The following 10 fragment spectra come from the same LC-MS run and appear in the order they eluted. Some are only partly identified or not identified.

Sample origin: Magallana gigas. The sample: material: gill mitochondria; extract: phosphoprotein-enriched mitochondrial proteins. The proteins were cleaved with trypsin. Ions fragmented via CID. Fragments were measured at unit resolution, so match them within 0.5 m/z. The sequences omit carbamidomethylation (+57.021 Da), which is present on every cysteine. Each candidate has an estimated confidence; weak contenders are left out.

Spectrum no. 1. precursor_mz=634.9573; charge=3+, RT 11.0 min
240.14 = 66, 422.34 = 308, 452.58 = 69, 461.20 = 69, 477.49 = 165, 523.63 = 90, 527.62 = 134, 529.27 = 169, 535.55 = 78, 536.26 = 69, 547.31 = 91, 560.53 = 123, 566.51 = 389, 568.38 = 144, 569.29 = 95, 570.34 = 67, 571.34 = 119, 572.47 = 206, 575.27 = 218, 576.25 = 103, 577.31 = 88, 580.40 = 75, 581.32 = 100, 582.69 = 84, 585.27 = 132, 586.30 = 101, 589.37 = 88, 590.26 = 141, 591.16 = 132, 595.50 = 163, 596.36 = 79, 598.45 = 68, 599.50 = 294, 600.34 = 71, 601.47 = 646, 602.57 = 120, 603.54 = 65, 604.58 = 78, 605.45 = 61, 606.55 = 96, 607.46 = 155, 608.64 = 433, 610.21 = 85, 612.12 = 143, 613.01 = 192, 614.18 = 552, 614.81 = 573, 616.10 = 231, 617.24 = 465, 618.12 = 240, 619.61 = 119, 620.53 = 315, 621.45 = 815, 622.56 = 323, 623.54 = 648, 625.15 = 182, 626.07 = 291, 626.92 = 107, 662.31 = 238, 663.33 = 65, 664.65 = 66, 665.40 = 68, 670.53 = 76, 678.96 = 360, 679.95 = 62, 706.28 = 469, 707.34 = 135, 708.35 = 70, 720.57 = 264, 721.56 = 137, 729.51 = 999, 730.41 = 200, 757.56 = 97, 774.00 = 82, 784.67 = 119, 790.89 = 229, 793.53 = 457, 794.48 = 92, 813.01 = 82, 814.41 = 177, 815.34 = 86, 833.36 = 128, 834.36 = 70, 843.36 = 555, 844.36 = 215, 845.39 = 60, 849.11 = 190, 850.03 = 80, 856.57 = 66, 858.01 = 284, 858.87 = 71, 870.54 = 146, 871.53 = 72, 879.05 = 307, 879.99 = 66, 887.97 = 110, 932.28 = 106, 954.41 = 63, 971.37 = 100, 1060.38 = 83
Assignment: TSEKTN(deam)GNVQHMNANEK (prob. 95%)
Share of listed intensity explained: 41%
Observed mass: 1901.850 Da
Residues the ladder does not order: G7-N8
Interpreted peaks: {"422.34": "y7^2", "461.20": "y4", "529.27": "b5-18 or y14^3", "547.31": "b5", "575.27": "y5", "576.25": "y5 isotope", "599.50": "b11^2", "601.47": "y16^3", "621.45": "y11^2", "662.31": "b6", "663.33": "b6 isotope", "678.96": "y12^2", "706.28": "y6", "707.34": "y6 isotope", "729.51": "y13^2", "757.56": "b14^2", "793.53": "y14^2", "814.41": "b15^2", "833.36": "b8", "834.36": "b8 isotope", "843.36": "y7", "844.36": "y7 isotope", "858.01": "y15^2", "879.05": "b16^2", "932.28": "b9", "954.41": "y8-17", "971.37": "y8", "1060.38": "b10"}

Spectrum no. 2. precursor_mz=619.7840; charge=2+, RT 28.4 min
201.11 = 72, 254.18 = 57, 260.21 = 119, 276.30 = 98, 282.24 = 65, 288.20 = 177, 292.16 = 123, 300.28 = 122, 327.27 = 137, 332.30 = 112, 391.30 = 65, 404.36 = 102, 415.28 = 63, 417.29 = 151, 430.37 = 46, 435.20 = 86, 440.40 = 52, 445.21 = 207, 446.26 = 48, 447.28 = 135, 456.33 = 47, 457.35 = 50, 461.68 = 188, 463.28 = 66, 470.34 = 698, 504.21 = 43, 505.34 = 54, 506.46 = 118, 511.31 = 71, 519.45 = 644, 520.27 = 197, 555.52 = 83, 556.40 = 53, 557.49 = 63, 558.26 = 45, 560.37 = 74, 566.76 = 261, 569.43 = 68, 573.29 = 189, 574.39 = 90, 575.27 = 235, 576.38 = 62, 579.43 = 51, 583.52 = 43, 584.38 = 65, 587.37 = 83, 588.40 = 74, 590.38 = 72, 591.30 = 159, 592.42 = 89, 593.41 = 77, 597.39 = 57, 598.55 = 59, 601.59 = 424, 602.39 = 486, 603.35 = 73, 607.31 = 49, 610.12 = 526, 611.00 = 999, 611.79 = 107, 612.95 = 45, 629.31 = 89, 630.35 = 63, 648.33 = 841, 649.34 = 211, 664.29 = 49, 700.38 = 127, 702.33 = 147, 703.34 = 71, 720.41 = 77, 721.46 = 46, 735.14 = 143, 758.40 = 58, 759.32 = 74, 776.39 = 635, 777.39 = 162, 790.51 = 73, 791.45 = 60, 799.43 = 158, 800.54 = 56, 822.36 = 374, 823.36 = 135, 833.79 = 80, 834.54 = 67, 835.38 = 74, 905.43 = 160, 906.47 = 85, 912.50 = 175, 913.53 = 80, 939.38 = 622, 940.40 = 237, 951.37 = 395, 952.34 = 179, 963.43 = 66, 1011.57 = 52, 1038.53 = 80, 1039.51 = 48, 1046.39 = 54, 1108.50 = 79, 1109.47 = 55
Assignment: EAVYQEDQTR (prob. 99%)
Share of listed intensity explained: 48%
Protein: ATP synthase F(0) complex subunit e, mitochondrial (CGI_10028023, K1REP0)
Observed mass: 1237.553 Da
Residues the ladder does not order: T9-R10
Interpreted peaks: {"201.11": "b2", "276.30": "y2", "282.24": "b3-18", "300.28": "b3", "404.36": "y3", "435.20": "a4", "445.21": "b4-18", "463.28": "b4", "470.34": "y7^2", "519.45": "y4", "520.27": "y4 isotope", "555.52": "y9^2", "573.29": "b5-18", "574.39": "b5-18 isotope", "591.30": "b5", "611.00": "parent-18^2", "648.33": "y5", "649.34": "y5 isotope", "702.33": "b6-18", "720.41": "b6", "721.46": "b6 isotope", "758.40": "y6-18", "759.32": "y6-17", "776.39": "y6", "777.39": "y6 isotope", "835.38": "b7", "939.38": "y7", "940.40": "y7 isotope", "963.43": "b8", "1038.53": "y8", "1039.51": "y8 isotope", "1046.39": "b9-18"}

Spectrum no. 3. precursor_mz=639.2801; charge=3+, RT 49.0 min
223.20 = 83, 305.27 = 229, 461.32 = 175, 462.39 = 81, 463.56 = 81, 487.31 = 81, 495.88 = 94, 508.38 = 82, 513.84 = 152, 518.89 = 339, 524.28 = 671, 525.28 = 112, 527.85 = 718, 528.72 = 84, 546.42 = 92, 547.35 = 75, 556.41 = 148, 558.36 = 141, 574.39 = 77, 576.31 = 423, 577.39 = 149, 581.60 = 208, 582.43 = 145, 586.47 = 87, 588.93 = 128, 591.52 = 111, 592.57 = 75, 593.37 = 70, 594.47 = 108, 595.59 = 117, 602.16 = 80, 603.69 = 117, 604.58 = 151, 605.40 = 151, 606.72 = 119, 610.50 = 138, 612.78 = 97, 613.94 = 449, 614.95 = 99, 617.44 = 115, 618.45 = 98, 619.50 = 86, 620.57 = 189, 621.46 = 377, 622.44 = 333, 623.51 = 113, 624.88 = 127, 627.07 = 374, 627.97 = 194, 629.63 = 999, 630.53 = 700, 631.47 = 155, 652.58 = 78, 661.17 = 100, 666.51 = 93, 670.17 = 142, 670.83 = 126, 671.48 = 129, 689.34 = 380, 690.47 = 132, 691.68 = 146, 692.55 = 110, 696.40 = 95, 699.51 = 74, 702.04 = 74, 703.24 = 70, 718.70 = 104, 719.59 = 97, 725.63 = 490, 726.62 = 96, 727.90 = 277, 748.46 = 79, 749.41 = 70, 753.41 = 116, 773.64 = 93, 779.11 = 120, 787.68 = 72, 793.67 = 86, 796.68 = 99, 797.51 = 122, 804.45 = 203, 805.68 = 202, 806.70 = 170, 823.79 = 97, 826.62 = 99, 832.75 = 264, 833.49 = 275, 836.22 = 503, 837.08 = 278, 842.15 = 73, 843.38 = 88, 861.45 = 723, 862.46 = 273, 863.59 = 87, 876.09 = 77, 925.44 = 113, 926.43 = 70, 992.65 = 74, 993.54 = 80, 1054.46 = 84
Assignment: SYKDSDGN(deam)GEGDLDGVASK selected as M+1 (prob. 90%)
Share of listed intensity explained: 35%
Observed mass: 1914.818 Da (M+1 peak)
Residues the ladder does not order: S1-D6, G15-V16, A17-K19
Interpreted peaks: {"305.27": "y3", "461.32": "y5", "495.88": "y10^2", "518.89": "b10-18^2", "524.28": "y11^2", "527.85": "b10^2", "556.41": "b11^2", "558.36": "y6-18", "576.31": "y6", "577.39": "y6 isotope", "610.50": "y13^2", "613.94": "b12^2", "689.34": "y7", "690.47": "y7 isotope", "696.40": "b6", "727.90": "b14^2", "753.41": "b7", "804.45": "y8", "861.45": "y9", "862.46": "y9 isotope", "876.09": "b18-18^2", "925.44": "b9", "926.43": "b9 isotope", "1054.46": "b10"}

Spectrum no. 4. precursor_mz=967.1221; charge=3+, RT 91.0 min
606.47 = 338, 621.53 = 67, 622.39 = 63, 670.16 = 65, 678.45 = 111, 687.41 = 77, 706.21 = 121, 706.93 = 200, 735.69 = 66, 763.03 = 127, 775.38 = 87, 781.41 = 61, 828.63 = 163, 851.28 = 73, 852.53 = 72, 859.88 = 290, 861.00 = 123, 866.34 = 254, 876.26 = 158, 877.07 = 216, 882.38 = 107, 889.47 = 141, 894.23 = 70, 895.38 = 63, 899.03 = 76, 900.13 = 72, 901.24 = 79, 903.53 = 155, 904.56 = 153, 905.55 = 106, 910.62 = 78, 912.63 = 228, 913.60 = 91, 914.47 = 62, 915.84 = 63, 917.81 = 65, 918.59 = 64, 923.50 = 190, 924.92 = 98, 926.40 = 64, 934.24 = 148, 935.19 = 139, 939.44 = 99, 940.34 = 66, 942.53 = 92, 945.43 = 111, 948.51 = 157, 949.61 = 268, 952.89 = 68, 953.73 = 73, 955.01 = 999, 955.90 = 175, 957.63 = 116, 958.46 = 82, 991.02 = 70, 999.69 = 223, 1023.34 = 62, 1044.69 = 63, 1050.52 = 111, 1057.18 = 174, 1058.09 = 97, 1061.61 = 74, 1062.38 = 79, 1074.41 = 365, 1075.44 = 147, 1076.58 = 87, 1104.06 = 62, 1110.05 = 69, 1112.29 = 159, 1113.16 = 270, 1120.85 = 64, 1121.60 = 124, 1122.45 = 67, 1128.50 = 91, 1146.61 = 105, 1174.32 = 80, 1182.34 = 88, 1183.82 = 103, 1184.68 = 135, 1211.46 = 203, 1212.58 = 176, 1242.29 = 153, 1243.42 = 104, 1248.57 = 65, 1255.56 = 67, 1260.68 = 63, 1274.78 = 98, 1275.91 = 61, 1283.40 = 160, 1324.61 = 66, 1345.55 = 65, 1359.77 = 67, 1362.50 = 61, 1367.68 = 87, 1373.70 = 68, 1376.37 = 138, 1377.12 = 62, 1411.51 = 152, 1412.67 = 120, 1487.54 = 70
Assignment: EGDINKQDMDNIISIHNANNEQAWK selected as M+2 (prob. 98%)
Share of listed intensity explained: 31%
Protein: Holocytochrome c-type synthase (CGI_10004088, K1PBV7)
Observed mass: 2898.344 Da (M+2 peak)
Residues the ladder does not order: E1-Q7, N11-I12, N17-A18, N20-E21, Q22-A23, W24-K25
Interpreted peaks: {"606.47": "y10^2", "687.41": "b12^2", "706.21": "y12^2", "763.03": "y13^2", "775.38": "y6", "876.26": "y15^2", "882.38": "b8-18", "889.47": "y7", "903.53": "b16-18^2", "912.63": "b16^2", "934.24": "y16^2", "999.69": "y17^2", "1057.18": "y18^2", "1074.41": "y9", "1075.44": "y9 isotope", "1183.82": "b21^2", "1211.46": "y10", "1212.58": "y10 isotope", "1242.29": "y21^2 or b11-18", "1283.40": "b23^2", "1324.61": "y11", "1373.70": "b12", "1411.51": "y12", "1412.67": "y12 isotope"}

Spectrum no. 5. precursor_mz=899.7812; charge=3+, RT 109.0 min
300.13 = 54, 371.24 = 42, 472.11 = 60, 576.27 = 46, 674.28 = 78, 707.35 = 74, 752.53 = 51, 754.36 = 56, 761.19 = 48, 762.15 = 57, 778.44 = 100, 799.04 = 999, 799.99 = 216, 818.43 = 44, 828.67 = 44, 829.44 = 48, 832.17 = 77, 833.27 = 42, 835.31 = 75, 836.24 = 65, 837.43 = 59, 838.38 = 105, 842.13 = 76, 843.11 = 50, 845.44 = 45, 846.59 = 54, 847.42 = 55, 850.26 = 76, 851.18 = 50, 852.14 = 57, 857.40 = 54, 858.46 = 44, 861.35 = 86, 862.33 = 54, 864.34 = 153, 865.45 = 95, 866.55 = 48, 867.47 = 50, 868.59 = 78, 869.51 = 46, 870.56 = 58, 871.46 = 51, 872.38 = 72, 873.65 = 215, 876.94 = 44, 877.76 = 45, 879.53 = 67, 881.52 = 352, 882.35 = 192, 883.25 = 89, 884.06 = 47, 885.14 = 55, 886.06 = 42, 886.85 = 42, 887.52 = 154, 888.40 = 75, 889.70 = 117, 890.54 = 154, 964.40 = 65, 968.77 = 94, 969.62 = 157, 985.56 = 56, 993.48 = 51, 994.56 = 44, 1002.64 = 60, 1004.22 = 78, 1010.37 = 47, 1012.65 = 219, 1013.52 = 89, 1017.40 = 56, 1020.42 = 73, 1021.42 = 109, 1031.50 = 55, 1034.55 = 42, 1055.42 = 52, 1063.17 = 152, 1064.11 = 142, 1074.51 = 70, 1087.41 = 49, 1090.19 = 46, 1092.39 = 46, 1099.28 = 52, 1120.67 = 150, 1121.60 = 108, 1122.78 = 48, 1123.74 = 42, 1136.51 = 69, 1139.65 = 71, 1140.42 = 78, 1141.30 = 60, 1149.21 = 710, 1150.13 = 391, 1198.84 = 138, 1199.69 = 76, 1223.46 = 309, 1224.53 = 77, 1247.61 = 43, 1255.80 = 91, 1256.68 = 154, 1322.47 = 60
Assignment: MKGDYFRYLAEVSDGEQYQAVVK selected as M+1 (prob. 90%)
Share of listed intensity explained: 13%
Protein: 14-3-3 protein zeta (CGI_10014966, K1P9N7)
Observed mass: 2696.322 Da (M+1 peak)
Residues the ladder does not order: M1-V12, E16-Q17, Y18-K23
Interpreted peaks: {"707.35": "y6", "838.38": "b14^2", "881.52": "b7-17", "882.35": "b7-17 isotope", "964.40": "y8", "1021.42": "y9", "1136.51": "y10", "1223.46": "y11", "1224.53": "y11 isotope"}

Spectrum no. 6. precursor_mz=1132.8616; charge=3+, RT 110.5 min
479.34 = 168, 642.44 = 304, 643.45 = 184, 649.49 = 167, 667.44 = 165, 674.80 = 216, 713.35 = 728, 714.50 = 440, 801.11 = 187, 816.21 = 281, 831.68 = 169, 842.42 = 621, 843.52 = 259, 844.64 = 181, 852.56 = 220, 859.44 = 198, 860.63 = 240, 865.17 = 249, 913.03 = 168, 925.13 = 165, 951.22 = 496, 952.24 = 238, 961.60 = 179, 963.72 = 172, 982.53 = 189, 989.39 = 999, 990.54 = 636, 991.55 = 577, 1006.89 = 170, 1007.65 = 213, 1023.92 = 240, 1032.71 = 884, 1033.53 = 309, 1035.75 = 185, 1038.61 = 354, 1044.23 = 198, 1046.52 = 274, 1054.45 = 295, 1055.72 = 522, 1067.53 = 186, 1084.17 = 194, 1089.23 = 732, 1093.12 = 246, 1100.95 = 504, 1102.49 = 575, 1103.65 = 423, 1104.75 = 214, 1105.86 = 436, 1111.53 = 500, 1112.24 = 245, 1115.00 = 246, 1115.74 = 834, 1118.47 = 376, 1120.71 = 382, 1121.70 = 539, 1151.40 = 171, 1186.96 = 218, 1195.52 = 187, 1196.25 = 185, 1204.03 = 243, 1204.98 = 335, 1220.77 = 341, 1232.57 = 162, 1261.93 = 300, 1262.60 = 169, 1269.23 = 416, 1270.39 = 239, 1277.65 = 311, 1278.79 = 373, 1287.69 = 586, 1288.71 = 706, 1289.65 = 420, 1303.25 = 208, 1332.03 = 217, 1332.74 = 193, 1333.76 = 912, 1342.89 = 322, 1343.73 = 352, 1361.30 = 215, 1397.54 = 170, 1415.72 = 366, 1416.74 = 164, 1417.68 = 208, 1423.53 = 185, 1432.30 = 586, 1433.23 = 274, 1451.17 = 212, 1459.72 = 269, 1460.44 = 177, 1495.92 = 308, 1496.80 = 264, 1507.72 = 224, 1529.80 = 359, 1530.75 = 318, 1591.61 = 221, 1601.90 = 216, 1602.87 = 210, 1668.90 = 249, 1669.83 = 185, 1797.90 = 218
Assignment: YENKPNICVTLYGDGAANQGQLFEAYNM(ox)AK selected as M+1 (prob. 55%) / YENKPNICVTLYGDGAAN(deam)QGQLFEAYNM(ox)AK (prob. 10%) / YEN(deam)KPNICVTLYGDGAANQGQLFEAYNM(ox)AK (prob. 5%) / YENKPN(deam)ICVTLYGDGAANQGQLFEAYNM(ox)AK (prob. 5%)
Observed mass: 3395.563 Da (M+1 peak)
Interpreted peaks under the best match: {"479.34": "y4", "642.44": "y5", "713.35": "y6", "714.50": "y6 isotope", "801.11": "y14^2", "842.42": "y7", "843.52": "y7 isotope", "859.44": "b7", "865.17": "y16^2", "925.13": "b17-18^2", "951.22": "y18^2", "989.39": "y8", "990.54": "y8 isotope", "1032.71": "y19^2", "1089.23": "y20^2", "1102.49": "y9", "1103.65": "y9 isotope", "1118.47": "b9", "1204.03": "b22^2", "1269.23": "y23^2", "1277.65": "b23^2", "1287.69": "y11", "1332.74": "b11", "1415.72": "y12", "1416.74": "y12 isotope", "1529.80": "y13", "1530.75": "y13 isotope"}

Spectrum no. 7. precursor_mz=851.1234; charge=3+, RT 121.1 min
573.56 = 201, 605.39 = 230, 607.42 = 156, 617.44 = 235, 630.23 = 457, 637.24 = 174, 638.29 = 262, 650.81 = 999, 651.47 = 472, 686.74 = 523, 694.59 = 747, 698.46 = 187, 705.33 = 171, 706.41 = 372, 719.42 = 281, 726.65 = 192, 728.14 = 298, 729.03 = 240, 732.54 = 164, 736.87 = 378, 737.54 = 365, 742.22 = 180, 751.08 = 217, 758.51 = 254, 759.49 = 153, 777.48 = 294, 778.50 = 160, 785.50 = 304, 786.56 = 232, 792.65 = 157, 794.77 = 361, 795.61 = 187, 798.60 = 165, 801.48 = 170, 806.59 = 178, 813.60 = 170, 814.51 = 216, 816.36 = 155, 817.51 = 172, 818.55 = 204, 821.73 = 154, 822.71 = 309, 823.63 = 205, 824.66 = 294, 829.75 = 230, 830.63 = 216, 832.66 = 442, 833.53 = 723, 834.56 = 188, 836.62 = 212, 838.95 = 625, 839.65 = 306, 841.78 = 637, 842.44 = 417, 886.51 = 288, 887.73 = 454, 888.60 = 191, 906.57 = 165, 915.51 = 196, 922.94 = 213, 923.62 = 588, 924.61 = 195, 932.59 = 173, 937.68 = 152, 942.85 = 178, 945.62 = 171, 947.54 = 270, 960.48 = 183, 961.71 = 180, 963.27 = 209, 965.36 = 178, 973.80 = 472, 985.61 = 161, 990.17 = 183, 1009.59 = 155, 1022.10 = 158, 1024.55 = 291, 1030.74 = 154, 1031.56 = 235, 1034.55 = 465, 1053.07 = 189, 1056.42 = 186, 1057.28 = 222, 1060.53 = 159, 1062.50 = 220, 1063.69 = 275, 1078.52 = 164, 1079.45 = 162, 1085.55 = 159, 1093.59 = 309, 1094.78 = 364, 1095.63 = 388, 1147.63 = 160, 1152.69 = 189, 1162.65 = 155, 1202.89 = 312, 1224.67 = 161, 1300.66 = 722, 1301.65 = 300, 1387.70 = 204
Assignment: GGRPGLVPQIAVLITDGEATDQNTK selected as M+1 (prob. 90%) / GGRPGLVPQ(deam)IAVLITDGEATDQNTK (prob. 5%)
Share of listed intensity explained: 20%
Observed mass: 2550.348 Da (M+1 peak)
Residues the ladder does not order: G1-G5, L6-V7, P8-V12, D21-T24
Interpreted peaks under the best match: {"573.56": "b12^2", "605.39": "y5", "630.23": "b13^2", "637.24": "b7", "686.74": "b14^2", "706.41": "y6", "736.87": "b15^2", "777.48": "y7", "778.50": "y7 isotope", "794.77": "b16^2", "887.73": "b18^2", "906.57": "y8", "922.94": "b19^2", "963.27": "y9", "973.80": "b20^2", "1063.69": "y20^2", "1078.52": "y10", "1202.89": "b24^2"}

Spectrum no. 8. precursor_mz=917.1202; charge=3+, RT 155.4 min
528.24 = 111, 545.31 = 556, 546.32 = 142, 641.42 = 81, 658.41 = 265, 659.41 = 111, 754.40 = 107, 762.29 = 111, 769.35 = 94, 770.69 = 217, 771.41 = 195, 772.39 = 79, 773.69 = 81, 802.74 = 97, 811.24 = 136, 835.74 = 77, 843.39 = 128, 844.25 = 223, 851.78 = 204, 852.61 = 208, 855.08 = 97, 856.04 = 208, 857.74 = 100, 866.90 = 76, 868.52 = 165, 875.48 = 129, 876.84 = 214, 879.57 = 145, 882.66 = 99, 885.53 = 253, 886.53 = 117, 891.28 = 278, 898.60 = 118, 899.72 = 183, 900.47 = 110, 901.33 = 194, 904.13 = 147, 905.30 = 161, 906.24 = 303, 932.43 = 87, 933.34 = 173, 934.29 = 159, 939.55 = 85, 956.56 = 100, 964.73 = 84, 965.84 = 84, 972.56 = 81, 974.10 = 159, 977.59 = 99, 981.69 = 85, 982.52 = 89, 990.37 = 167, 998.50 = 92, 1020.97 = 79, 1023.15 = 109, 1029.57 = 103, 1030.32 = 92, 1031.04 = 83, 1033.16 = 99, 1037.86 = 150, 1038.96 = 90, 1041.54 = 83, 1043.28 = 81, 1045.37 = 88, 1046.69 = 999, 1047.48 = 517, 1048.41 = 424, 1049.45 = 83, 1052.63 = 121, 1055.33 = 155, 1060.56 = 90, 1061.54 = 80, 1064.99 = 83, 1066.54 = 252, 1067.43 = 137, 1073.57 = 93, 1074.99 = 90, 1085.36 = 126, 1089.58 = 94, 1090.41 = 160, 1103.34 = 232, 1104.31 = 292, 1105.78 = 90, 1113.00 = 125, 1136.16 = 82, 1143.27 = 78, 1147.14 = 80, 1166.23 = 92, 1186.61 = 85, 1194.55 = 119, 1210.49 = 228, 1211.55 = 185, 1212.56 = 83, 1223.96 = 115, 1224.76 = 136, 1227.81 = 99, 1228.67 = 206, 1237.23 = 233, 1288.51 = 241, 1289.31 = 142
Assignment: NYN(deam)GASYYIYPTTELLNLLNQQR (prob. 65%) / N(deam)YNGASYYIYPTTELLNLLNQQR (prob. 20%)
Observed mass: 2748.339 Da
Interpreted peaks under the best match: {"528.24": "y4-17", "545.31": "y4", "546.32": "y4 isotope", "658.41": "y5", "659.41": "y5 isotope", "770.69": "y13^2", "771.41": "y6 or b7", "868.52": "y7-17", "885.53": "y7", "886.53": "y7 isotope", "1046.69": "b18^2", "1210.49": "b10", "1211.55": "b10 isotope"}

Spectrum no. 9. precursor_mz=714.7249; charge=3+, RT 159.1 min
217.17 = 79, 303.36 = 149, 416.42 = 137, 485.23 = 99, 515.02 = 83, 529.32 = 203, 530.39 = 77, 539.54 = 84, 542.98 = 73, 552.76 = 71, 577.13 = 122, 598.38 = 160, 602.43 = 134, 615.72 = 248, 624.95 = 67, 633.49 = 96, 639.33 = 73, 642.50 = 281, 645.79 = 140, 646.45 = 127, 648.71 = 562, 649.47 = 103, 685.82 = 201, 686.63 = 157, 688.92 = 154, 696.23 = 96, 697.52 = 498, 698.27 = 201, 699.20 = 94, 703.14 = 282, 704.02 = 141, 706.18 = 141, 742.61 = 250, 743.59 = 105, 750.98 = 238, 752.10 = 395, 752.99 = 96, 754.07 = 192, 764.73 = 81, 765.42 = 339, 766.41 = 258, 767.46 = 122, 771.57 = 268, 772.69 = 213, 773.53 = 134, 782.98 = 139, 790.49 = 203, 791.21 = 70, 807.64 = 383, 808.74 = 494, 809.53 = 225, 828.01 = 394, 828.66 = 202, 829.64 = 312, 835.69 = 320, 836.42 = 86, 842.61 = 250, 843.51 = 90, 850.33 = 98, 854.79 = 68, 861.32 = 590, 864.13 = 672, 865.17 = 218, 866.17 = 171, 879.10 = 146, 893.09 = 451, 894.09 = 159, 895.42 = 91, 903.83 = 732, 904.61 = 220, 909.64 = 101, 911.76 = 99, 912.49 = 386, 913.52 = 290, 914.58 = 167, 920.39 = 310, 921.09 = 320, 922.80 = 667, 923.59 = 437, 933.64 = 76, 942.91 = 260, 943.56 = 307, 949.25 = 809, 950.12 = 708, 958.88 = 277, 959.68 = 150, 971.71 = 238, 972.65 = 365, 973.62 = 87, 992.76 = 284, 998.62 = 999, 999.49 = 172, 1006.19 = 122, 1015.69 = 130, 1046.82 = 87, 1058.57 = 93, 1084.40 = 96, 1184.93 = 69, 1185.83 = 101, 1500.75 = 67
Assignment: SAVGAVIEEDLSEAELIIGVK (prob. 90%)
Share of listed intensity explained: 30%
Observed mass: 2141.153 Da
Residues the ladder does not order: S1-A2, G4-A5, E8-L11
Interpreted peaks: {"303.36": "y3", "416.42": "y4", "485.23": "b6", "529.32": "y5", "530.39": "y5 isotope", "542.98": "b11^2", "598.38": "b7", "642.50": "y6", "750.98": "b15^2", "771.57": "y7", "807.64": "b16^2", "829.64": "y15^2", "842.61": "y8", "843.51": "y8 isotope", "854.79": "b17-18^2", "864.13": "b17^2", "879.10": "y16^2", "920.39": "b18^2", "942.91": "y18^2", "949.25": "b19^2", "971.71": "y9", "992.76": "y19^2", "998.62": "b20^2", "1058.57": "y10", "1084.40": "b11", "1500.75": "b15"}

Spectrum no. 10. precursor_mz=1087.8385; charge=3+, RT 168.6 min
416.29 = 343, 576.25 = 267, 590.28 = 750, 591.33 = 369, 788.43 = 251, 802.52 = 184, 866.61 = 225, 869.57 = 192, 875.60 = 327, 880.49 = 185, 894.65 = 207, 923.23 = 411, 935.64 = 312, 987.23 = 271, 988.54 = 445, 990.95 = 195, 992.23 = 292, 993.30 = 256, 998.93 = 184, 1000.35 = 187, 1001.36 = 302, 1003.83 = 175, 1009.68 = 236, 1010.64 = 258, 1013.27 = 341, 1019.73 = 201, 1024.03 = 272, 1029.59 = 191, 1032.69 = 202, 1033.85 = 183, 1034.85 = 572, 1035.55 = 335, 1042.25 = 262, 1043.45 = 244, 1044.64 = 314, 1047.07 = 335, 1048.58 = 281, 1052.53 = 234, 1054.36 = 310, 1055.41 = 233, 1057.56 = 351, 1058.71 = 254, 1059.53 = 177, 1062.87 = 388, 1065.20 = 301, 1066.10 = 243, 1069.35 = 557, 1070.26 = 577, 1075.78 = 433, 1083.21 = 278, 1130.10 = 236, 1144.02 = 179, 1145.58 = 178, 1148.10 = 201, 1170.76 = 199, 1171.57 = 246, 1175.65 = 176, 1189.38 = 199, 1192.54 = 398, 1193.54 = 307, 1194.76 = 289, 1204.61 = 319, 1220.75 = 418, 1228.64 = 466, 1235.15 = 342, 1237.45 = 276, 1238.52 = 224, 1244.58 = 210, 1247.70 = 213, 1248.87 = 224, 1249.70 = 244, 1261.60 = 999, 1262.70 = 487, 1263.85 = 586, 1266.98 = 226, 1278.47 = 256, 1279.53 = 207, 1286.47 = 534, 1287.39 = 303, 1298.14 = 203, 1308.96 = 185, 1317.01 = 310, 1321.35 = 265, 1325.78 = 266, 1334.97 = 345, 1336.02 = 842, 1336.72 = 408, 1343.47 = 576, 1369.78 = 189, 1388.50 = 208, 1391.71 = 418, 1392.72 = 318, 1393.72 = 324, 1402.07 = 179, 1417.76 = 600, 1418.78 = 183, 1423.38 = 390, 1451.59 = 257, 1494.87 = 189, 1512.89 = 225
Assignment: NYDGDVQSDVVAQGYGSLGLM(ox)TSVLVCPDGK selected as M+1 (prob. 75%)
Observed mass: 3260.494 Da (M+1 peak)
Interpreted peaks: {"416.29": "y4", "576.25": "y5", "788.43": "y7", "869.57": "y8-18 or b17-18^2", "1075.78": "y10", "1144.02": "b22^2", "1175.65": "b11-17", "1192.54": "b11", "1193.54": "b11 isotope", "1235.15": "y24^2", "1237.45": "b24^2", "1263.85": "b12", "1336.02": "y12", "1343.47": "b26^2", "1391.71": "b13", "1423.38": "b27^2"}